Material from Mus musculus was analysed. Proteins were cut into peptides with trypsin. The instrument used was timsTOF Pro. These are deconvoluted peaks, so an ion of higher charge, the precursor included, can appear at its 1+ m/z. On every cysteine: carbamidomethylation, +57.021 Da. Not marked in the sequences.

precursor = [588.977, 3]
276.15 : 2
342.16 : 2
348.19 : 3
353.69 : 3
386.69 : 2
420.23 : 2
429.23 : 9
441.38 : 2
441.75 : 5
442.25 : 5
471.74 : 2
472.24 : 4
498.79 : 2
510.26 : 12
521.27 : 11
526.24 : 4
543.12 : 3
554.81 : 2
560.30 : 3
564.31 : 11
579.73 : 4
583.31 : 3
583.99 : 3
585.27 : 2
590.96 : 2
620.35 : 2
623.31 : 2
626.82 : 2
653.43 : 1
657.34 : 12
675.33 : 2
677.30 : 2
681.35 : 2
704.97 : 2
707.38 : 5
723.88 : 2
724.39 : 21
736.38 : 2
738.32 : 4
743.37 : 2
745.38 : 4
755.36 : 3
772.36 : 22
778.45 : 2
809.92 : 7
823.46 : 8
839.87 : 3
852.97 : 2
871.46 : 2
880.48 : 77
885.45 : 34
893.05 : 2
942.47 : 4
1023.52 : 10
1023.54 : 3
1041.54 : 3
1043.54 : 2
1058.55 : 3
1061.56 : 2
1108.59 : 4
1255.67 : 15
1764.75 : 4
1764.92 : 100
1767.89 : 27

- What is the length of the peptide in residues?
  15 residues long.

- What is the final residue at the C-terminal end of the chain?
  It is lysine (K).

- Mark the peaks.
  y2 at 276.15 | y4 at 510.26 | y5 at 724.39 | y6 at 823.46 | y7 at 880.48 | y9 at 1108.59 | y9++ at 554.81 | b3 at 342.16 | b6 at 657.34 | b7 at 772.36 | b7++ at 386.69 | b8 at 885.45 | b9 at 942.47 | b9++ at 471.74 | b10 at 1041.54 | b10++ at 521.27 | b11 at 1255.67 | b13++ at 745.38 | b14++ at 809.92 | y5-H2O++ at 353.69 | b5-H2O at 526.24 | b10-H2O at 1023.52 | b13-H2O++ at 736.38 | precursor-NH3+++ at 583.31 | precursor at 1764.92

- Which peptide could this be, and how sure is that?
  GFHTTIDIGVK[+86.0368]YAEK
Probability: 90%